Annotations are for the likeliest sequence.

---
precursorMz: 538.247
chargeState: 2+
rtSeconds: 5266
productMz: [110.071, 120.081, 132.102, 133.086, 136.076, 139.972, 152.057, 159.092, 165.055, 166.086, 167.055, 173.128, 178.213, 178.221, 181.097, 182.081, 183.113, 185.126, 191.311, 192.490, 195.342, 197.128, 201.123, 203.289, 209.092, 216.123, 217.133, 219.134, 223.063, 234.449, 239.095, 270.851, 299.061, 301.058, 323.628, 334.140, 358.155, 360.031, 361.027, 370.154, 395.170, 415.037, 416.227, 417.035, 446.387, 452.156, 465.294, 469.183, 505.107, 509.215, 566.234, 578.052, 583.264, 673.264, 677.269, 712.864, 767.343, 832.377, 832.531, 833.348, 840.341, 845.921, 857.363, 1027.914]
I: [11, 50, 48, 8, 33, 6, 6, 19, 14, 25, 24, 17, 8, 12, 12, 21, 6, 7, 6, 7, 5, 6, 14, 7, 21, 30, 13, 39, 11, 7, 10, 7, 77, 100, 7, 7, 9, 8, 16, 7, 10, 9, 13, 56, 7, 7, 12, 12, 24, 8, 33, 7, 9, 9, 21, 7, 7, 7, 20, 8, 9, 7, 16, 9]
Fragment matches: y1 = 132.10, y2 = 219.13, b2 = 209.09, b3 = 395.17, b4 = 509.22, b5 = 566.23, b7 = 857.36, y2-H2O = 201.12, b6-NH3 = 677.27, a2 = 181.10, internal PWNGQ = 583.26, imm Y = 136.08, imm W = 159.09
Best match: [Gln->pyro-Glu]-QPWNGQYSL (confident)
Formula: C50H66N12O15
Calculated mass: 1074.4771 Da
Matched intensity: 26%
Backbone bonds with an ion: 6 of 8
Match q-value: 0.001
Protein match: WD repeat-containing protein 11 (WDR11, Q9BZH6)
Protein positions: 862-870
Taxon: Homo sapiens
Residues the ladder does not order: Q1-P2, Q6-Y7

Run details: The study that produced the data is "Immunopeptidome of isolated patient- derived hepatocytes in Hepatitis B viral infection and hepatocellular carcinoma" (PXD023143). Organism of origin: Homo sapiens. Experimental condition: extract: HLA-I bound peptides (immunoprecipitation). Proteolytic digestion was not part of the sample preparation. Instrument: Orbitrap Fusion Lumos; fragmentation: HCD.